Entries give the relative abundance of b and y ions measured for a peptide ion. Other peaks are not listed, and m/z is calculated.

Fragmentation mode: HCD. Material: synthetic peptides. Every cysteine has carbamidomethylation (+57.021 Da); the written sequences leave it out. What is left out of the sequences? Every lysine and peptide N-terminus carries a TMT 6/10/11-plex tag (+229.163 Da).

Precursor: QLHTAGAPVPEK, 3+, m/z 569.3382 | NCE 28
301.689 (43) <y3^2>
304.690 (6) <b3^2>
351.223 (1) <y4^2>
355.213 (9) <b4^2>
358.229 (1) <b1>
376.276 (8) <y1>
390.732 (7) <b5^2>
399.750 (8) <y5^2>
419.243 (42) <b6^2>
454.761 (81) <b7^2>
471.313 (3) <b2>
503.288 (19) <b8^2>
505.318 (5) <y2>
552.822 (24) <b9^2>
602.371 (100) <y3>
608.372 (7) <b3>
701.440 (6) <y4>
709.419 (2) <b4>
780.457 (2) <b5>
798.492 (27) <y5>
837.478 (5) <b6>
908.515 (24) <b7>
926.551 (5) <y7>
997.588 (2) <y8>
1104.636 (3) <b9>

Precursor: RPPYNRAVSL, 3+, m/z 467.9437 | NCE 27
132.102 (46) <y1>
193.639 (13) <b1^2>
219.134 (100) <y2>
372.224 (10) <b4^2>
386.271 (9) <b1>
429.245 (9) <b5^2>
460.253 (4) <y8^2>
508.780 (19) <y9^2>
545.341 (4) <y5>
659.383 (13) <y6>
822.447 (3) <y7>
1016.552 (6) <y9>

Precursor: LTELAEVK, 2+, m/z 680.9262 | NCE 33
343.254 (100) <b1>
376.276 (91) <y1>
444.302 (33) <b2>
475.344 (69) <y2>
573.345 (73) <b3>
604.387 (44) <y3>
675.424 (73) <y4>
686.429 (60) <b4>
757.466 (38) <b5>
788.508 (37) <y5>
886.508 (48) <b6>
917.551 (18) <y6>
985.577 (24) <b7>
1018.598 (45) <y7>